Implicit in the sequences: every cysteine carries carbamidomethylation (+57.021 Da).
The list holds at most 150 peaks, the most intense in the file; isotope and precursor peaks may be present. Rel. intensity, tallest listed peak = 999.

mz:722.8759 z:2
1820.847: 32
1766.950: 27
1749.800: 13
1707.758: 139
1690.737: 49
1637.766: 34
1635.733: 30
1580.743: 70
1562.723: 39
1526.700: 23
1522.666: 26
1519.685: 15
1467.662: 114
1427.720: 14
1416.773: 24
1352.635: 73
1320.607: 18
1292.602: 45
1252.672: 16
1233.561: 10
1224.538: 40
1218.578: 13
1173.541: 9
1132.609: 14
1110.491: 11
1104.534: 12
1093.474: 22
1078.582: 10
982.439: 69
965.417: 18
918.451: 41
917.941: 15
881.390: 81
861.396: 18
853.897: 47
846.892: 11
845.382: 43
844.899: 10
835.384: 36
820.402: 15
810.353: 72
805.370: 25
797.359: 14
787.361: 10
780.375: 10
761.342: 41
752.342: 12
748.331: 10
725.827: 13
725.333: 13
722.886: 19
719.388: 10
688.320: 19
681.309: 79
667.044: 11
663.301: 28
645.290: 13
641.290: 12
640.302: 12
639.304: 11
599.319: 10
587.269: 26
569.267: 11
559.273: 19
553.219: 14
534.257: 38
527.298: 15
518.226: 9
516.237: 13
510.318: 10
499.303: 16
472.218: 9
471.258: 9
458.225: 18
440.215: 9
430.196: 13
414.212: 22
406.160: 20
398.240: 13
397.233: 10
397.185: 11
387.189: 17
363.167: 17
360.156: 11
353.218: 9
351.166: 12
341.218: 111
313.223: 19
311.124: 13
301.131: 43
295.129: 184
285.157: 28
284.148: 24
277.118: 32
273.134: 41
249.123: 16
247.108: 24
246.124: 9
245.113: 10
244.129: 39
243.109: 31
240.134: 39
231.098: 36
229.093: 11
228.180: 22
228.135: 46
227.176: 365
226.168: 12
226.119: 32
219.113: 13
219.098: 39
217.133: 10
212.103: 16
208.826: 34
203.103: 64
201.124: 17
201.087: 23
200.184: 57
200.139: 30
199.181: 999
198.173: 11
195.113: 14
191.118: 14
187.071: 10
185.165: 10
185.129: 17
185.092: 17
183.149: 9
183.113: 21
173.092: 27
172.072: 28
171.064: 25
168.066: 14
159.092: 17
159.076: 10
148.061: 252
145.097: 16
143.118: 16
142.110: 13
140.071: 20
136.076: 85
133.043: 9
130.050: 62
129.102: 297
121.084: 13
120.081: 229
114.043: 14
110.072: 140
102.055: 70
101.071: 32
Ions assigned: 199.181 a2 | 227.176 b2 | 148.061 y1 | 341.218 b3 | 102.055 immonium E | 130.050 y1-H2O | 200.184 a2 13C | 918.451 y8 | 219.098 y2 | 101.071 immonium Q | 805.370 y7 | 201.087 y2-H2O | 228.180 b2 13C | 414.212 INW internal | 313.223 a3 | 159.092 immonium W | 499.303 a4 | 527.298 b4 | 1218.578 y10 | 430.196 y4-H2O | 1104.534 y9 | 787.361 y7-H2O | 471.258 LDKN internal
Suggested sequence: IINWLDKNQTAE (prob. 99%)
PTMs: none
Formula: C64H101N17O21
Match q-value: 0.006

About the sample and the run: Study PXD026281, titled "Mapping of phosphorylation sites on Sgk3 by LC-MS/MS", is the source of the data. Species sampled: Homo sapiens. Conditions of this sample: strain: HEK 293T cells (expression host); material: purified recombinant Sgk3 protein; extract: GluC digest. Cleaved with Glu-C. MS/MS acquired on Q Exactive. Peaks come from MaxQuant's processed lists, in which most multiply charged fragments are given as 1+.